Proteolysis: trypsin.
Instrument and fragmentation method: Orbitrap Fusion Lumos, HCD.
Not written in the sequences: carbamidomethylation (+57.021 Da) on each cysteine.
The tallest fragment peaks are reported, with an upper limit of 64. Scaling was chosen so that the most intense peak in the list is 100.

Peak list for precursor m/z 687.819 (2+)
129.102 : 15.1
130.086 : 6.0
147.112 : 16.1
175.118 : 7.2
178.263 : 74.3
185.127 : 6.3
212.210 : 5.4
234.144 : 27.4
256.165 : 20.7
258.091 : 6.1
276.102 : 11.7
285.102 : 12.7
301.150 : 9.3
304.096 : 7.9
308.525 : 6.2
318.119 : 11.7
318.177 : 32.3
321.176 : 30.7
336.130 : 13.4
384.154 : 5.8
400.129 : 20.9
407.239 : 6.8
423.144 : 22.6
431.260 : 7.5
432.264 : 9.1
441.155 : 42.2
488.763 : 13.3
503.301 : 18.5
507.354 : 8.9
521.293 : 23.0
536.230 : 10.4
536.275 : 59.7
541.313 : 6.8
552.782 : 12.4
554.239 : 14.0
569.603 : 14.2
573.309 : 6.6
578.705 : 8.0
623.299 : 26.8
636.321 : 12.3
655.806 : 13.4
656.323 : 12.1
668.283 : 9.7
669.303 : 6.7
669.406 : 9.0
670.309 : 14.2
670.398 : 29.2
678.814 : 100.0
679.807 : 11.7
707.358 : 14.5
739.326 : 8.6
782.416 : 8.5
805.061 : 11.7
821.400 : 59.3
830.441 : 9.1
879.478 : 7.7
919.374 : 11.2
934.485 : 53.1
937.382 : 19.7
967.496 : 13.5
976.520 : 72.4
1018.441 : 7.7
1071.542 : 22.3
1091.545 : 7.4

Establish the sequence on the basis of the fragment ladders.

The precursor sits at m/z 687.819 with charge 2+, so the neutral mass is 1373.623 Da.

The y series is read from the C-terminus and starts from water plus a proton (19.018):
y1 147.112: +128.094 = K
y2 234.144: +87.032 = S
y3 321.176: +87.032 = S
y5 521.293: +200.117 = a gap that may be L/I + S, or T + V (this step gives no order)
y6 636.321: +115.028 = D
y7 707.358: +71.037 = A
y8 821.400: +114.042 = N
y9 934.485: +113.085 = L/I
y10 1071.542: +137.057 = H
Remainder from the last y ion to MH+: 303.09 = an unread stretch

b ions: N-terminus first, starting mass one proton (1.007):
b 304.096: +303.089 = an unread stretch
b 441.155: +137.059 = H
b 554.239: +113.084 = L/I
b 668.283: +114.044 = N
b 739.326: +71.043 = A

So far the sequence reads <gap 303.089>HLNAD<gap 200.117>SSK, with masses in place of the unread parts. I and L are not distinguished.

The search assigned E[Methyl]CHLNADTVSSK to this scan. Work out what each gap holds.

303.089: E[Methyl]C[Carbamidomethyl], 303.089 by calculation
200.117: TV, 200.116 by calculation
Whole peptide: calculated 1373.625 Da, measured 1373.623.

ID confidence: probable, 90%
Peaks accounted for: y1-H2O = 129.102; y1-NH3 = 130.086; y1 = 147.112; y2 = 234.144; a2 = 276.102; b2 = 304.096; y3 = 321.176; b3-H2O = 423.144; b3 = 441.155; y5 = 521.293; b4-H2O = 536.230; y10(2+) = 536.275; b4 = 554.239; y6 = 636.321; b5 = 668.283; prec-H2O(2+) = 678.814; y7 = 707.358; b6 = 739.326; y8 = 821.400; y9 = 934.485; b8-H2O = 937.382; y10 = 1071.542